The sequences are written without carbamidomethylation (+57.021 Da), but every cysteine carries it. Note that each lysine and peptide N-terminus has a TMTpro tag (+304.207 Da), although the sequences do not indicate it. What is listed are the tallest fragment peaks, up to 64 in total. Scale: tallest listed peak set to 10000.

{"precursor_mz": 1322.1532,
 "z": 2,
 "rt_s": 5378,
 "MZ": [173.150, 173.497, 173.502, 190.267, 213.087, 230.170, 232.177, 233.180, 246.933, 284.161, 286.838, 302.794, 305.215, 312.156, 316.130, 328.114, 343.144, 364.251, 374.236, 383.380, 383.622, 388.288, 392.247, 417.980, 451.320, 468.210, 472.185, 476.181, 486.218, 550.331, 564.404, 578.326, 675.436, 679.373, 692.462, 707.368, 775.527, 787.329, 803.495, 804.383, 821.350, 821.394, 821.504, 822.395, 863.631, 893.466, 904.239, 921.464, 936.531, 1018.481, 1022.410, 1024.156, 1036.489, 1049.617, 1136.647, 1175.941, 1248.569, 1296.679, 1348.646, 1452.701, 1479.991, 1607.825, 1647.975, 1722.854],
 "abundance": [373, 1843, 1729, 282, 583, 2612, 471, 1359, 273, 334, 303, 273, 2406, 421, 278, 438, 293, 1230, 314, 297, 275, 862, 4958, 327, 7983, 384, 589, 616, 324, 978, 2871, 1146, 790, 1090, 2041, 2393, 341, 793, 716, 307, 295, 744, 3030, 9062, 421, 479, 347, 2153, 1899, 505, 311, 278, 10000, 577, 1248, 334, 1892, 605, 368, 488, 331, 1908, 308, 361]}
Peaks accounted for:
m/z 451.32: y1 +K
m/z 564.40: y2 +L
m/z 692.46: y3 +Q
m/z 821.50: y4 +E
m/z 936.53: y5 +D
m/z 1049.62: y6 +L
m/z 1136.65: y7 +S
m/z 1296.68: y8 +C
m/z 1607.83: y11 +PDV
m/z 1722.85: y12 +D
m/z 392.25: b1 +S
m/z 578.33: b2 +W
m/z 707.37: b3 +E
m/z 822.40: b4 +D
m/z 921.46: b5 +V
m/z 1036.49: b6 +D
m/z 1248.57: b8 +PD
m/z 675.44: y3-NH3
m/z 803.50: y4-H2O
m/z 804.38: b4-H2O
m/z 1018.48: b6-H2O
m/z 364.25: a1
m/z 550.33: a2
m/z 679.37: a3
m/z 893.47: a5
m/z 213.09: int(DP)
m/z 312.16: int(VDP)
m/z 316.13: int(WE)
m/z 328.11: int(DPD)
m/z 472.19: int(PDVC)
m/z 476.18: int(CSLD)
m/z 486.22: int(LDEQ)
m/z 305.22: cleaved tag
Proposed sequence: SWEDVDPDVCSLDEQLK, probability 0.99
Formula: C102[13C]14H181N23[15N]4O40S | Calculated monoisotopic mass: 2642.3031 Da | Error: -4.3 ppm | Explained intensity: 79% | Bond coverage: 15 of 16 | Measured neutral mass: 2642.292 Da

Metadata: Sample: Rattus norvegicus. Sample conditions: material: whole brain. The peptides come from proteins digested with trypsin. Setup: Orbitrap Fusion, HCD.